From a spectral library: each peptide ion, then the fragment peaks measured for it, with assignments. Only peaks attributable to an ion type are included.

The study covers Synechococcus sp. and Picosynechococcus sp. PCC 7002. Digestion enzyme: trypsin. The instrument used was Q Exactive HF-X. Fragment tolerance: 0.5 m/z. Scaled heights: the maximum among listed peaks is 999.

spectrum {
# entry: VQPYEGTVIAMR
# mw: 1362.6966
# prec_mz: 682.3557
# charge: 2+
mz;intensity;ion
211.07;38;b2-NH3
228.14;89;b2
377.28;20;y3
490.38;42;y4
568.87;898;y10^2
599.31;46;b5-H2O
747.61;82;y7
874.31;29;b8
876.55;39;y8
987.48;22;b9
1136.63;999;y10
1137.58;301;y10 isotope
}
Est. probability: 0.99